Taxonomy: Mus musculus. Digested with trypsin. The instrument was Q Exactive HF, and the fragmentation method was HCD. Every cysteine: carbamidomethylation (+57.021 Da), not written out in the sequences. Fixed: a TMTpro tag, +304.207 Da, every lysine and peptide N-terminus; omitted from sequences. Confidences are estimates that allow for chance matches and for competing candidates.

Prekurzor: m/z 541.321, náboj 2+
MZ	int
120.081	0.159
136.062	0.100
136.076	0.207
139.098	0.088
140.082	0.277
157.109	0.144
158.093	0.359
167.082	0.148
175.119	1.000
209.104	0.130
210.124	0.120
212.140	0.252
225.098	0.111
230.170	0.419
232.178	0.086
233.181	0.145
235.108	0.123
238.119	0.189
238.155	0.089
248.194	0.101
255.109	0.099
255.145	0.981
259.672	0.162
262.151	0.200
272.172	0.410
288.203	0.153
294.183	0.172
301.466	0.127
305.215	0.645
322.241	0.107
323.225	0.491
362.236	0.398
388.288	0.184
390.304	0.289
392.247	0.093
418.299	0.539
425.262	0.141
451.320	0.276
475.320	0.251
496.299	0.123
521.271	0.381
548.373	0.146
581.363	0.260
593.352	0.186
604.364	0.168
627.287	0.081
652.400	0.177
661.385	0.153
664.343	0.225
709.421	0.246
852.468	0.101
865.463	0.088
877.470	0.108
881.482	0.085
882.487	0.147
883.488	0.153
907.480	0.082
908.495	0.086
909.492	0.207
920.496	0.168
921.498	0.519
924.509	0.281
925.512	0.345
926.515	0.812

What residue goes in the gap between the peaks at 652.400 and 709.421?
A residue mass of 57.021, that of glycine (G), matches the observed gap of 57.021.

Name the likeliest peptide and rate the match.
- IYAGTPR (0.99)

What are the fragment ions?
175.119 [y1], 255.145 [y2-17], 305.215 [cleaved tag], 418.299 [b1], 272.172 [y2], 158.093 [y1-17], 390.304 [a1], 581.363 [b2], 709.421 [b4], 664.343 [y6], 136.076 [imm Y], 652.400 [b3], 157.109 [y1-18]

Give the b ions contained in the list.
b1, b2, b3 and b4.

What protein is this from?
Nuclear pore complex protein Nup155 (Nup155, Q99P88), residues 1254 to 1260.